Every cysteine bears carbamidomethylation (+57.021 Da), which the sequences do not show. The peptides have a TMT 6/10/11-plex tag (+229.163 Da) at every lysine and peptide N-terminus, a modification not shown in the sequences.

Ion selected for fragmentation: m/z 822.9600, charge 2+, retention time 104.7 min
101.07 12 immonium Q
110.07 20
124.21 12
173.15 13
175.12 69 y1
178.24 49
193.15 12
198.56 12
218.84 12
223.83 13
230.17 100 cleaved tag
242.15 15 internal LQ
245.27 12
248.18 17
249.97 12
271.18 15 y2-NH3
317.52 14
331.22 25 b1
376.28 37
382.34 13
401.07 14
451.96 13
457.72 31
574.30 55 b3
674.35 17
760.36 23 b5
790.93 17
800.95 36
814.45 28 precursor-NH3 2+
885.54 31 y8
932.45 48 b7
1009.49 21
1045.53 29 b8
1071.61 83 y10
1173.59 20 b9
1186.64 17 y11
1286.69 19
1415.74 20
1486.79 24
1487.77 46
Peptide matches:
1. TQDGETALQLAIR 0.99
Chemical formula: C67[13C]4H122N19[15N]O24
Error: +0.6 ppm
Share of listed intensity explained: 53%
Cleavages seen: 8 of 12
From protein: Ankyrin repeat and FYVE domain containing 1 (ANKFY1, A0ABI7XGR6)
Residues: 665-677
Organism: Felis catus
Order taken from the database: G4-E5, T6-A7, L10-I12

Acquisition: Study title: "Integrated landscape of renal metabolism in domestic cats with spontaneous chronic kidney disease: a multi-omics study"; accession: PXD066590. Species sampled: Felis catus. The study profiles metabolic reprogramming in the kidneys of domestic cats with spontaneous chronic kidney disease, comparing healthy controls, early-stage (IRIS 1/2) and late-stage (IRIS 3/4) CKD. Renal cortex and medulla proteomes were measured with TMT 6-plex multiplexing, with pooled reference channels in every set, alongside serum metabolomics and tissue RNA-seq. Sample details: material: kidney cortex. Enzyme used for proteolysis: trypsin. Instrument: Orbitrap Fusion Lumos.